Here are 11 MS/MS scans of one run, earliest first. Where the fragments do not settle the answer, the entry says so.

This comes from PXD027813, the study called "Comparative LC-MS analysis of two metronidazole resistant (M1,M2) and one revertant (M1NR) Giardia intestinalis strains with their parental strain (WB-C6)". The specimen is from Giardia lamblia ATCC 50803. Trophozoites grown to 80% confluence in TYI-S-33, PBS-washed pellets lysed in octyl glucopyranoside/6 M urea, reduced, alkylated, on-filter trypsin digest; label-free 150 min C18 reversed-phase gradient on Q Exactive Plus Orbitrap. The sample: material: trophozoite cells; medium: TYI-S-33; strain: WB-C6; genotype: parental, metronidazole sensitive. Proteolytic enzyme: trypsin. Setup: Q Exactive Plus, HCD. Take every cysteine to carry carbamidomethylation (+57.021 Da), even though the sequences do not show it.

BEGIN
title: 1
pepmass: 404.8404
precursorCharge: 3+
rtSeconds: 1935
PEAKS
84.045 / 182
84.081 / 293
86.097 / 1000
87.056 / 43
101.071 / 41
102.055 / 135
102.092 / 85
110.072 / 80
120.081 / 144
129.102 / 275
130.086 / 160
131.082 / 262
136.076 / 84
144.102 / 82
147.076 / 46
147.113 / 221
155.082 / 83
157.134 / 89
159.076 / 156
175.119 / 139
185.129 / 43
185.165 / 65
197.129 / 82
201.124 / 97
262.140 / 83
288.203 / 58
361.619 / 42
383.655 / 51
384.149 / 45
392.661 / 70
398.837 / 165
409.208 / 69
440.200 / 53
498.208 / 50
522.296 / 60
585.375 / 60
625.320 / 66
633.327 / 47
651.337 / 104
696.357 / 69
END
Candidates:
* EADIDGEGQIK, carrying a calcium ion in place of two protons (+37.947 Da) at an undetermined site, 0.40
* none of these, 0.60
Peak identities:
- 147.113: y1
- 392.661: y7++
- 129.102: y1-H2O
- 130.086: y1-NH3
- 383.655: y7-H2O++
- 384.149: y7-NH3++
- 440.200: y8-H2O++
- 498.208: y9-NH3++
- 102.055: a1
- 398.837: prec-H2O+++
- 84.045: imm. E-H2O
- 84.081: imm. K-NH3
- 86.097: imm. L/I
- 101.071: imm. Q

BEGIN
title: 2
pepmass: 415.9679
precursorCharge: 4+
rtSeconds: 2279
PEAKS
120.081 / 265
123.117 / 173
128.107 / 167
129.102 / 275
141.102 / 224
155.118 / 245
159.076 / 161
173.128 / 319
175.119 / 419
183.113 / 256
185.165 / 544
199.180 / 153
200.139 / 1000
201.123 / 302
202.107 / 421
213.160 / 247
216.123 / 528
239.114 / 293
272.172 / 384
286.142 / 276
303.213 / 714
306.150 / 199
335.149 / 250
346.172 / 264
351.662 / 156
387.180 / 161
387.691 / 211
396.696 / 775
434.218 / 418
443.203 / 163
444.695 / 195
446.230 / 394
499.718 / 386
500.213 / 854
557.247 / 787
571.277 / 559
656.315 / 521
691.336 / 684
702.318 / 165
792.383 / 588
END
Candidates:
* HTFGNVLVTGTDDKR at M+1, 0.99
Mods: none
Theoretical neutral mass: 1658.8376 Da
Backbone bonds with an ion: 9 of 14
Peak identities:
- 175.119: y1
- 303.213: y2
- 691.336: y6
- 346.172: y6++
- 792.383: y7
- 396.696: y7++
- 446.230: y8++
- 239.114: b2
- 443.203: b4
- 557.247: b5
- 656.315: b6
- 387.691: y7-H2O++
- 159.076: int TG
- 173.128: int VT-CO
- 183.113: int VT-H2O
- 185.165: int VL-CO
- 201.123: int VT
- 213.160: int VL
- 120.081: imm. F

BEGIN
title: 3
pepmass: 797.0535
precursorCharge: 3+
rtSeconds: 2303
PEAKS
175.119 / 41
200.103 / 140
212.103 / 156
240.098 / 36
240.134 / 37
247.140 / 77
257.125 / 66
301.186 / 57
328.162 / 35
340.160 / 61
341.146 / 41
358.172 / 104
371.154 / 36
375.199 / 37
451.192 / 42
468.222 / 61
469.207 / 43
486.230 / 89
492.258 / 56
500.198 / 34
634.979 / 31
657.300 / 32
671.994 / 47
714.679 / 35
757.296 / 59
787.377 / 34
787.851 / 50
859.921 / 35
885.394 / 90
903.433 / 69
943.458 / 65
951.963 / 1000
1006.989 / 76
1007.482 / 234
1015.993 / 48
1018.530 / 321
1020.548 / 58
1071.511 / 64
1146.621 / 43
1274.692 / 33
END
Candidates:
* GTAQQPSGEEEQKPTSQLGPYR at M+1, 0.90
Mods: none
Theoretical neutral mass: 2387.1353 Da
Backbone bonds with an ion: 9 of 21
Peak identities:
- 175.119: y1
- 492.258: y4
- 1018.530: y9
- 1146.621: y10
- 1274.692: y11
- 859.921: y15++
- 903.433: y16++
- 951.963: y17++
- 1015.993: y18++
- 358.172: b4
- 486.230: b5
- 943.458: y17-NH3++
- 1006.989: y18-H2O++
- 1007.482: y18-NH3++
- 1071.511: y19-NH3++
- 212.103: b3-H2O
- 340.160: b4-H2O
- 341.146: b4-NH3
- 468.222: b5-H2O
- 469.207: b5-NH3
- 200.103: int AQ
- 257.125: int QQ
- 328.162: int AQQ
- 371.154: int PSGE
- 500.198: int PSGEE

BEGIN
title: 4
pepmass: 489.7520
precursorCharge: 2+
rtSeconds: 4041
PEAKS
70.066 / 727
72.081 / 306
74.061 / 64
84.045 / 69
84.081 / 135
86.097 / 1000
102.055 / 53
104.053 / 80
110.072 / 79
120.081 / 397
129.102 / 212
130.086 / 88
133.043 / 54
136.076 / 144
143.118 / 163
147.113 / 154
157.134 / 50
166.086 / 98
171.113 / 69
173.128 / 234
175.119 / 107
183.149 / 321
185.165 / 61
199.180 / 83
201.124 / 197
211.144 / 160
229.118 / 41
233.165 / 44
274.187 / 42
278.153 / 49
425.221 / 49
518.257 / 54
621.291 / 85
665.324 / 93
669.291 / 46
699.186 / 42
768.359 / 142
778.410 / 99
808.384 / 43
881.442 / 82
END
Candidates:
* PLVEDFMK, 0.99
Mods: none
Theoretical neutral mass: 977.4892 Da
Backbone bonds with an ion: 6 of 7
Peak identities:
- 147.113: y1
- 278.153: y2
- 425.221: y3
- 669.291: y5
- 768.359: y6
- 881.442: y7
- 211.144: b2
- 129.102: y1-H2O
- 130.086: y1-NH3
- 183.149: a2
- 201.124: int VE-CO
- 229.118: int VE
- 70.066: imm. P
- 72.081: imm. V
- 84.045: imm. E-H2O
- 84.081: imm. K-NH3
- 86.097: imm. L/I
- 102.055: imm. E
- 104.053: imm. M
- 120.081: imm. F

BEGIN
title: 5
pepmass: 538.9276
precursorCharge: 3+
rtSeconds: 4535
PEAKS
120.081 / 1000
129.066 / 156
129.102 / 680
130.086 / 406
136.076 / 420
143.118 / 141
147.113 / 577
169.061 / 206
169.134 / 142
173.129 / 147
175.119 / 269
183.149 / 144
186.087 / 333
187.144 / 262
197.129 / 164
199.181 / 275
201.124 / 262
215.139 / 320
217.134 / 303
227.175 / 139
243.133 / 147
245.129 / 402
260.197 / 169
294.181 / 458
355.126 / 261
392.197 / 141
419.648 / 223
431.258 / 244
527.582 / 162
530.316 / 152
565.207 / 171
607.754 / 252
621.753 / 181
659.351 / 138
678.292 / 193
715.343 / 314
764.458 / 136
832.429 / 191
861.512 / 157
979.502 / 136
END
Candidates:
* GQLEQDEAGYILLK plus a calcium ion in place of two protons (+37.947 Da), site not determined, 0.40
* none of these, 0.60
Peak identities:
- 147.113: y1
- 260.197: y2
- 187.144: y3++
- 715.343: y12++
- 186.087: b2
- 129.102: y1-H2O
- 130.086: y1-NH3
- 169.061: b2-NH3
- 136.076: imm. Y

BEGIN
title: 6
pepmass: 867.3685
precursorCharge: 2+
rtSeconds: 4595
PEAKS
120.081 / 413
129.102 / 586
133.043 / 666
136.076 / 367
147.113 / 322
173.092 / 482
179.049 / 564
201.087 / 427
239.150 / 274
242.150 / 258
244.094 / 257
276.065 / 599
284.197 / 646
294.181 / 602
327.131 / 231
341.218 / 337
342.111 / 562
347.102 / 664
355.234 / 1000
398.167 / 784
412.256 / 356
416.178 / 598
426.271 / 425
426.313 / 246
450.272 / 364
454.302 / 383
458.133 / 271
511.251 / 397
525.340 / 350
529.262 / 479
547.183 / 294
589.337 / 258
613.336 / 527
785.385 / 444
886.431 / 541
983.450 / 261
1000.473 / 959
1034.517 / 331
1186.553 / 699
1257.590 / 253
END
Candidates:
* AECDAWNTGDYGVFK at M+1, 0.99
Mods: only the fixed ones
Theoretical neutral mass: 1731.7199 Da
Backbone bonds with an ion: 10 of 14
Peak identities:
- 147.113: y1
- 294.181: y2
- 450.272: y4
- 613.336: y5
- 785.385: y7
- 886.431: y8
- 1000.473: y9
- 1186.553: y10
- 1257.590: y11
- 201.087: b2
- 547.183: b5
- 129.102: y1-H2O
- 983.450: y9-NH3
- 458.133: b4-H2O
- 173.092: a2
- 347.102: int CDA
- 120.081: imm. F
- 133.043: imm. C(cam)
- 136.076: imm. Y

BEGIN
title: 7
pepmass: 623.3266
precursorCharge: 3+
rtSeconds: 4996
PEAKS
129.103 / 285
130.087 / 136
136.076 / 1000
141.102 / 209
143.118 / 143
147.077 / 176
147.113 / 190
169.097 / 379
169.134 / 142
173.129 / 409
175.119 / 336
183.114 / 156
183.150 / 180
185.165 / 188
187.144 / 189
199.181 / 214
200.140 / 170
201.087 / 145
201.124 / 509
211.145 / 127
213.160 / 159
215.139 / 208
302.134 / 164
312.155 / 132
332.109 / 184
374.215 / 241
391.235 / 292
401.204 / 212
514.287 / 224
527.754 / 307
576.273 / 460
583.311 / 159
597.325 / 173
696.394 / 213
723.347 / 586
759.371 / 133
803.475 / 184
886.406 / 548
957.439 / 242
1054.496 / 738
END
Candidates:
* VTEAIVTVPAYFSDAQR at M+1, 0.99
Mods: none
Theoretical neutral mass: 1865.9523 Da
Backbone bonds with an ion: 10 of 16
Peak identities:
- 175.119: y1
- 374.215: y3
- 576.273: y5
- 723.347: y6
- 886.406: y7
- 957.439: y8
- 1054.496: y9
- 527.754: y9++
- 201.124: b2
- 401.204: b4
- 514.287: b5
- 183.114: b2-H2O
- 312.155: b3-H2O
- 696.394: b7-H2O
- 173.129: a2
- 141.102: int PA-CO
- 169.097: int PA
- 185.165: int IV-CO
- 201.087: int EA
- 213.160: int IV
- 302.134: int TEA
- 136.076: imm. Y

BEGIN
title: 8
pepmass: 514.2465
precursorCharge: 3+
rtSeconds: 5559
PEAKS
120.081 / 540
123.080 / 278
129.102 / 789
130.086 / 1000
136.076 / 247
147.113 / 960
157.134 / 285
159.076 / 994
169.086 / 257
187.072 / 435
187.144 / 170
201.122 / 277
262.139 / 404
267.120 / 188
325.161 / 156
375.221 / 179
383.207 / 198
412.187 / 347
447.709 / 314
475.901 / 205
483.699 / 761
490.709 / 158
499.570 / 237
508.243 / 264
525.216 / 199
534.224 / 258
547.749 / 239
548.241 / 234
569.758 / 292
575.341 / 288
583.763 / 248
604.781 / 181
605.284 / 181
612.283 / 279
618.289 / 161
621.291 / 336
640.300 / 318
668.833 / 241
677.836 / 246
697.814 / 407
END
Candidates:
* DALAMTPIDTVLDK with a calcium ion in place of two protons (+37.947 Da); the site is not settled, 0.40
* none of these, 0.60
Peak identities:
- 147.113: y1
- 262.139: y2
- 375.221: y3
- 575.341: y5
- 621.291: y11++
- 677.836: y12++
- 475.901: y13+++
- 187.072: b2
- 129.102: y1-H2O
- 130.086: y1-NH3
- 612.283: y11-H2O++
- 668.833: y12-H2O++
- 159.076: a2
- 508.243: prec-H2O+++
- 201.122: int TV

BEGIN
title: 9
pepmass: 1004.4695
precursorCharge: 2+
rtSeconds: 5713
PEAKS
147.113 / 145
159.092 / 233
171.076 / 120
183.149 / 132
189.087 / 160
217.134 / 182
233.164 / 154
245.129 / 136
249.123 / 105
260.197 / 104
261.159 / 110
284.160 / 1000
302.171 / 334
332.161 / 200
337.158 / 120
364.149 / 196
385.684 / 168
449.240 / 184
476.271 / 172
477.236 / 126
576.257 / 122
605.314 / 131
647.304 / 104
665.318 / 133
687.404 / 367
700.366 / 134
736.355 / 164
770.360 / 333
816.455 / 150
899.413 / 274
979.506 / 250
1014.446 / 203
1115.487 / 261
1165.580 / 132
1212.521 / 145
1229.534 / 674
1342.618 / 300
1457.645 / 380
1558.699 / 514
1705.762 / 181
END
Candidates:
* STLFTDINTDYMEDTIK at M+1, 0.99
Mods: none
Theoretical neutral mass: 2005.9190 Da
Backbone bonds with an ion: 14 of 16
Peak identities:
- 147.113: y1
- 260.197: y2
- 476.271: y4
- 605.314: y5
- 736.355: y6
- 899.413: y7
- 1014.446: y8
- 1115.487: y9
- 1229.534: y10
- 1342.618: y11
- 1457.645: y12
- 1558.699: y13
- 1705.762: y14
- 189.087: b2
- 302.171: b3
- 449.240: b4
- 665.318: b6
- 171.076: b2-H2O
- 284.160: b3-H2O
- 647.304: b6-H2O
- 233.164: int LF-CO
- 249.123: int FT
- 261.159: int LF
- 364.149: int FTD
- 477.236: int LFTD

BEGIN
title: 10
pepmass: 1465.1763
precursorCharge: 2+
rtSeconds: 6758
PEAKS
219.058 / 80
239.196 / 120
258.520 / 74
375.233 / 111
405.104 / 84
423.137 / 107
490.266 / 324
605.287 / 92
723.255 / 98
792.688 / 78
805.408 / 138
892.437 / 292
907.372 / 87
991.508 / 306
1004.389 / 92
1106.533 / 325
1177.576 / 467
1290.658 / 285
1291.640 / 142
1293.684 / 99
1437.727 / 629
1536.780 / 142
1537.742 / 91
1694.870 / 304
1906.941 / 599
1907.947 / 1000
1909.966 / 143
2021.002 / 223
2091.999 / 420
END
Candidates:
* FCDENGIANPDSAVFLADVSSIDDLSR at M+2, 0.99
Mods: only the fixed ones
Theoretical neutral mass: 2926.3291 Da
Backbone bonds with an ion: 16 of 26
Peak identities:
- 375.233: y3
- 490.266: y4
- 605.287: y5
- 805.408: y7
- 892.437: y8
- 991.508: y9
- 1106.533: y10
- 1177.576: y11
- 1290.658: y12
- 1437.727: y13
- 1536.780: y14
- 1694.870: y16
- 1906.941: y18
- 2021.002: y19
- 2091.999: y20
- 423.137: b3
- 907.372: b8
- 1004.389: b9-NH3
- 1907.947: y18 iso1

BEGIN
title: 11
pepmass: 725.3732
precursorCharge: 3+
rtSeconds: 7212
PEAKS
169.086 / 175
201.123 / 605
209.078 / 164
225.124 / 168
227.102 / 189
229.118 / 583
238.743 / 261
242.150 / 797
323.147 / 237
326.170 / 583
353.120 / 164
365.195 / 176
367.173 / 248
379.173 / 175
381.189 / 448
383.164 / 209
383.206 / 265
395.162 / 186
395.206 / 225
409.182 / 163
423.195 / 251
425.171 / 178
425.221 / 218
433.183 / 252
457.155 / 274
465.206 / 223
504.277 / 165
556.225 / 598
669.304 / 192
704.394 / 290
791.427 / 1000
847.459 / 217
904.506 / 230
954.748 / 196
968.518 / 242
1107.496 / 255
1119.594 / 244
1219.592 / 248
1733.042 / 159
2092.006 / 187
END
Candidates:
* DDPEVISGLQSQLSSLLSER at M+1, 0.90
Mods: none
Theoretical neutral mass: 2172.0910 Da
Backbone bonds with an ion: 8 of 19
Peak identities:
- 504.277: y4
- 704.394: y6
- 791.427: y7
- 904.506: y8
- 1119.594: y10
- 457.155: b4
- 556.225: b5
- 669.304: b6
- 326.170: int PEV